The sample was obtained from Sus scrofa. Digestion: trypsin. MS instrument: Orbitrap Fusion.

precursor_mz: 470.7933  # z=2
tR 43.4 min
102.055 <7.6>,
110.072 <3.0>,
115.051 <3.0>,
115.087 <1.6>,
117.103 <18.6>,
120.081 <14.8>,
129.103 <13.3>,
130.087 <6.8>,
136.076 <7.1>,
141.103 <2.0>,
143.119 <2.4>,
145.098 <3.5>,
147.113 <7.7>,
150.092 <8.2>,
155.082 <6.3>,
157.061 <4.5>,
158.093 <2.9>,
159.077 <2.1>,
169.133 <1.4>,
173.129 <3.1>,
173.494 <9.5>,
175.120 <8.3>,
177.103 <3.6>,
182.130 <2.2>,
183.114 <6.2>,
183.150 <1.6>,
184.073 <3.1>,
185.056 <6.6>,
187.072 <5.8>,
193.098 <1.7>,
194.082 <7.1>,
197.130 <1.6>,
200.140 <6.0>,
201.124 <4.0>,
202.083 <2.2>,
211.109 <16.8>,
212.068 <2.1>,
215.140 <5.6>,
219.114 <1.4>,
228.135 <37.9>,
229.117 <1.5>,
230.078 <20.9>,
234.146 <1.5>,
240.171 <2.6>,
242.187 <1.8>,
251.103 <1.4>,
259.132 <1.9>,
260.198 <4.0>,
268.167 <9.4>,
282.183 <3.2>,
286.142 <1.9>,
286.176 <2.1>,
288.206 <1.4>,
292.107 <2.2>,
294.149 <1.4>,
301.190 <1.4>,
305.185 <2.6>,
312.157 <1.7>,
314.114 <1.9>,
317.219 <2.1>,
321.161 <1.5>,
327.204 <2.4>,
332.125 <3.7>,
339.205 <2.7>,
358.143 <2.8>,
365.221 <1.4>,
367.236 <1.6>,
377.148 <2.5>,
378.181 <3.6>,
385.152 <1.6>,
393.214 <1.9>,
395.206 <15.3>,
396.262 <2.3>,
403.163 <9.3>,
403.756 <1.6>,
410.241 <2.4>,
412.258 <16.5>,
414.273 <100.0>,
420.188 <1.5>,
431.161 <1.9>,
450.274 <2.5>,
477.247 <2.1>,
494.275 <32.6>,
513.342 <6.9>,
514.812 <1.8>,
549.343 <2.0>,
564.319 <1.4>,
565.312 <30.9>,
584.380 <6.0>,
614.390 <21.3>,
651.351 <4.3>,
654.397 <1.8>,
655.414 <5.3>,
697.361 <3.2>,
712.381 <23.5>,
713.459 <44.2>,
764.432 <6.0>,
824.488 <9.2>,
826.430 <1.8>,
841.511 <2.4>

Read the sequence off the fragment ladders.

The neutral mass calculated from the precursor m/z 470.7933 and charge 2+ is 939.572 Da.

y series, C-terminal end first, starting from the mass of water plus a proton (19.018):
y1 147.113: +128.095 = K
y2 260.198: +113.085 = L/I
y3 317.219: +57.021 = G
y4 414.273: +97.054 = P
y5 513.342: +99.069 = V
y6 614.390: +101.048 = T
y7 713.459: +99.069 = V
y8 841.511: +128.052 = Q
The last y ion falls 99.07 short of MH+, which corresponds to V

Take a proton (1.007) as the start and read the b series from the N-terminus:
b2 228.135: +227.128 = a gap, perhaps A + R, or L/I + N, or Q + V
b3 327.204: +99.069 = V

matched_peptide = VQVTVPGIK; calculated_mass = 939.575 Da. Caveat: nothing in these steps tells L from I.

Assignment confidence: very high, 99%
Peak identities:
  414.273 y4
  713.459 y7
  228.135 b2
  614.390 y6
  211.109 b2-17
  412.258 y8-18(2+)
  129.103 y1-18
  268.167 internal PGI
  824.488 y8-17
  147.113 y1
  513.342 y5
  130.087 y1-17
  155.082 internal PG
  183.114 internal VT-18
  200.140 a2
  260.198 y2
  201.124 internal VT
  173.129 internal VT-28
  410.241 b4-18
  327.204 b3
  841.511 y8
  396.262 y4-18
  317.219 y3
  242.187 y2-18
  197.130 internal VP
  367.236 internal VPGI
  169.133 internal VP-28